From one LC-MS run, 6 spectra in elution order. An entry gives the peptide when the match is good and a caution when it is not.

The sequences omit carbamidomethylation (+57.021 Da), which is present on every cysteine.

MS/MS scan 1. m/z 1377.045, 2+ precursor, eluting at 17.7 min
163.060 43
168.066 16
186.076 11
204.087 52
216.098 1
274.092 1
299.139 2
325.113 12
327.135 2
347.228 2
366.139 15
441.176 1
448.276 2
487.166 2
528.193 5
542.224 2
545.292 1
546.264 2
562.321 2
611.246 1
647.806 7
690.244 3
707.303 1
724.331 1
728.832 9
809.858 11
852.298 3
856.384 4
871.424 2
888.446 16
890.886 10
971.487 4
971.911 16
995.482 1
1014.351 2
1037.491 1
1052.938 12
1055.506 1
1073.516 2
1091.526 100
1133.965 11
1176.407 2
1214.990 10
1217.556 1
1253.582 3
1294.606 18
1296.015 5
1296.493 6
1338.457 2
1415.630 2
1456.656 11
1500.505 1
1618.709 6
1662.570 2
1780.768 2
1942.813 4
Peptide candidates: unidentified

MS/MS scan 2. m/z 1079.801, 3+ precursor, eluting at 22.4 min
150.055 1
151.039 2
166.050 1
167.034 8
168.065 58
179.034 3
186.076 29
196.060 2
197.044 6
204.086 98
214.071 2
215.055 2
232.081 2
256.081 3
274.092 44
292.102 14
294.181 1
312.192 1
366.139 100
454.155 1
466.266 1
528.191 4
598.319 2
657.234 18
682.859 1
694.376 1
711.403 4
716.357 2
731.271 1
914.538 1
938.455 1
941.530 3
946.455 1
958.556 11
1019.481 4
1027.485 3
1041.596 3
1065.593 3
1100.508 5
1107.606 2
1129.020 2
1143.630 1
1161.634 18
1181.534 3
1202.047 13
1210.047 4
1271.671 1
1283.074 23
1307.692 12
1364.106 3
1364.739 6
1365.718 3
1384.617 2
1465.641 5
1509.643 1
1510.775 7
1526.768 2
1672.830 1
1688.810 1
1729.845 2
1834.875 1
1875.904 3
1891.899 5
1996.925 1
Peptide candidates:
  TPLTANITK carrying about 2279 Da of N-glycan of unsettled composition: high
Fragment ions: b3 at 312.19; b6 at 598.32; b7 at 711.40; b3-H2O at 294.18; b5-H2O at 466.27; b7-NH3 at 694.38; HexNAc-2H2O oxonium at 168.07; HexNAc-H2O oxonium at 186.08; HexNAc oxonium at 204.09; NeuAc-H2O oxonium at 274.09; NeuAc oxonium at 292.10; HexHexNAc oxonium at 366.14; Hex2HexNAc oxonium at 528.19; HexHexNAcNeuAc oxonium at 657.23; Y2(2+) at 682.86; Y0 at 958.56; Y1 at 1161.63; Y2 at 1364.74; Y3 at 1526.77; Y4 at 1688.81

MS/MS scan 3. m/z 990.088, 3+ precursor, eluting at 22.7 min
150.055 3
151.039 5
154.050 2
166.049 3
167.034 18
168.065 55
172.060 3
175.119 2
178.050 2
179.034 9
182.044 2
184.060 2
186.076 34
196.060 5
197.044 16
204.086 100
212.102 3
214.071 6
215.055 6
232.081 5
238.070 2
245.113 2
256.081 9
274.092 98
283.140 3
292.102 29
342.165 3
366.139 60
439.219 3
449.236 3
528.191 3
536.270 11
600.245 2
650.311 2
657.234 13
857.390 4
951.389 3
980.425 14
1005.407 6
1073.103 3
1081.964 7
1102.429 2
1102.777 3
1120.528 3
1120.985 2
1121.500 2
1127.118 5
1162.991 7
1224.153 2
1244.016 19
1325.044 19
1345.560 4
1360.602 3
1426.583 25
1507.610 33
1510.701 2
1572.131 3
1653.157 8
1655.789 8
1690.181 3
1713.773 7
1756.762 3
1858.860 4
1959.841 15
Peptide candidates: no reliable match

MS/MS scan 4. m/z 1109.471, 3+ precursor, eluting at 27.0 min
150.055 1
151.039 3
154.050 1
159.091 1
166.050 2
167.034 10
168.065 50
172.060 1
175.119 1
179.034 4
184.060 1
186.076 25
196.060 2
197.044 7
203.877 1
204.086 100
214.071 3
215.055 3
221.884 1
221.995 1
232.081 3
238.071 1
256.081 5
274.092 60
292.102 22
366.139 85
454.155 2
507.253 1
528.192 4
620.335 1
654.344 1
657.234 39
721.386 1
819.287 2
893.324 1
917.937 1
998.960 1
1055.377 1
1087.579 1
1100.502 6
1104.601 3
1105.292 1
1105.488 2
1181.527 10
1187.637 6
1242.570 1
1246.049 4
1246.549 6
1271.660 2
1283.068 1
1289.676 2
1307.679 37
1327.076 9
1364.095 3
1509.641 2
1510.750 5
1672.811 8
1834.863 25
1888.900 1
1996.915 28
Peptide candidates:
  GLNVTLSSTGR plus an N-glycan near 2222 Da; its composition is open: high
Fragment ions: y1 at 175.12; y5 at 507.25; y6 at 620.34; y7 at 721.39; HexNAc-2H2O oxonium at 168.07; HexNAc-H2O oxonium at 186.08; HexNAc oxonium at 204.09; NeuAc-H2O oxonium at 274.09; NeuAc oxonium at 292.10; HexHexNAc oxonium at 366.14; Hex2HexNAc oxonium at 528.19; Y1(2+) at 654.34; HexHexNAcNeuAc oxonium at 657.23; Y4(2+) at 917.94; Y5(2+) at 998.96; Y0 at 1104.60; Y1 at 1307.68; Y2 at 1510.75; Y3 at 1672.81; Y4 at 1834.86; Y5 at 1996.92

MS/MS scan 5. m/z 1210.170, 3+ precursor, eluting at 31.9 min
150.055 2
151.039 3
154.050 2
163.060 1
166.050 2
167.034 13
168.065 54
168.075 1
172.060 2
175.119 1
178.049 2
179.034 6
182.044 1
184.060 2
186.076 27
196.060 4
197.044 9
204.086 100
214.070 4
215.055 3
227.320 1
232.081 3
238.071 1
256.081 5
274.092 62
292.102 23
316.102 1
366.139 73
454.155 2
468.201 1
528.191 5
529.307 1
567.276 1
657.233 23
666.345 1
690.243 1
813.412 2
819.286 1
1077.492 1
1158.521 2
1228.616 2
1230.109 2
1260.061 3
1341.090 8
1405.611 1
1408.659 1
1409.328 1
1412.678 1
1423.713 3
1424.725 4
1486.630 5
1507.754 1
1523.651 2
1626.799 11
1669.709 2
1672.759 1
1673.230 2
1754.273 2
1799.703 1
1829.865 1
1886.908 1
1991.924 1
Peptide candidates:
  AGPN(HexNAc4Hex5NeuAc2)GTLFVADAYK: high
Theoretical neutral mass: 3627.4868 Da
Bonds covered: 3 of 13
Fragment ions: y5 at 567.28; y6 at 666.35; y7 at 813.41; HexNAc-2H2O oxonium at 168.07; HexNAc-H2O oxonium at 186.08; HexNAc oxonium at 204.09; NeuAc-H2O oxonium at 274.09; NeuAc oxonium at 292.10; HexHexNAc oxonium at 366.14; Hex2HexNAc oxonium at 528.19; HexHexNAcNeuAc oxonium at 657.23; Y4(2+) at 1077.49; Y5(2+) at 1158.52; Y0 at 1423.71; Y1 at 1626.80; Y2 at 1829.87; Y3 at 1991.92; Y0 isotope at 1424.73

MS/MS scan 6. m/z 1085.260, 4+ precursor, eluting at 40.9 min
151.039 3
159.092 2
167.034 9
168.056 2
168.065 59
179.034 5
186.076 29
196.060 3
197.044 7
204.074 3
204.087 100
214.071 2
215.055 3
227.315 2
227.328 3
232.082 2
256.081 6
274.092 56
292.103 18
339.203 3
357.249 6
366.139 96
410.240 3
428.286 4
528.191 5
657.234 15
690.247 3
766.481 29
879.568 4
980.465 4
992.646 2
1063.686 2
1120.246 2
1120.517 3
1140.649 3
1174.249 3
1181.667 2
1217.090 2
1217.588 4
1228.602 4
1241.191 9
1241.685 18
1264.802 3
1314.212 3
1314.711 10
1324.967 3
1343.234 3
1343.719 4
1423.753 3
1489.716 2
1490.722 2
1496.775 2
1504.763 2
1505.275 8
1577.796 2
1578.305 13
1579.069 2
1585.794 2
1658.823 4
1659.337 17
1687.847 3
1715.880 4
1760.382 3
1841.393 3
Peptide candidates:
  IYSN(HexNAc4Hex5Fuc1NeuAc1)HSALESLALIPLQAPLK: high
Theoretical neutral mass: 4337.0082 Da
Bonds covered: 6 of 20
Fragment ions: y3 at 357.25; y4 at 428.29; y7 at 766.48; y8 at 879.57; y9 at 992.65; y10 at 1063.69; HexNAc-2H2O oxonium at 168.07; HexNAc-H2O oxonium at 186.08; HexNAc oxonium at 204.09; NeuAc-H2O oxonium at 274.09; NeuAc oxonium at 292.10; HexHexNAc oxonium at 366.14; Hex2HexNAc oxonium at 528.19; HexHexNAcNeuAc oxonium at 657.23; Y1(2+) at 1241.19; Y1+Fuc(2+) at 1314.21; Y3(2+) at 1423.75; Y4(2+) at 1504.76; Y5(2+) at 1585.79; int PLQ at 339.20; int PLQA at 410.24; Y1(2+) isotope at 1241.69; Y4(2+) isotope at 1505.28

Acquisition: The peptides come from proteins digested with trypsin. MS/MS fragmentation: HCD.